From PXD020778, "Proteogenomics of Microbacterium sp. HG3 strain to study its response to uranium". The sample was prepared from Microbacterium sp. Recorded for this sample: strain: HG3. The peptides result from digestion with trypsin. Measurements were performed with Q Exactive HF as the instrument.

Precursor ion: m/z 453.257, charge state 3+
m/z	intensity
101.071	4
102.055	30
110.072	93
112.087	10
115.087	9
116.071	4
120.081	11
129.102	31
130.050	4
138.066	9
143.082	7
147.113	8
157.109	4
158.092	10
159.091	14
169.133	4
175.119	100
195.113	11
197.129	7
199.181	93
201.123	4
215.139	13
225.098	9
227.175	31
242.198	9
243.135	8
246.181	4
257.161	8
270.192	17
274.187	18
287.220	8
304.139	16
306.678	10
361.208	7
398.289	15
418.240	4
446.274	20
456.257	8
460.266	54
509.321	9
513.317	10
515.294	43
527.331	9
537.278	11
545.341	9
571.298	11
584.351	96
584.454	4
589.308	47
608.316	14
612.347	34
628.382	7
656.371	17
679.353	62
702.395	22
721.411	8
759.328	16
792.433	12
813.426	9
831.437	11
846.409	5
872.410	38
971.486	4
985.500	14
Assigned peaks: imm. E at 102.055, imm. R-17 at 112.087, y1-18 at 157.109, y1-17 at 158.092, imm. W at 159.091, y1 at 175.119, a2 at 242.198, y2-17 at 257.161, b2 at 270.192, y2 at 274.187, b3 at 398.289, y3 at 460.266, b4-18 at 509.321, b4 at 527.331, y4-18 at 571.298, y4 at 589.308, a5 at 628.382, b5 at 656.371, y5 at 702.395, y6-18 at 813.426, y6 at 831.437
ID: RLKEELEWVR
Assignment confidence: near certain, 99%
Mods: none | Chemical formula: C61H100N18O17 | Cleavages seen: 8 of 9 | Precursor neutral mass: 1356.749 Da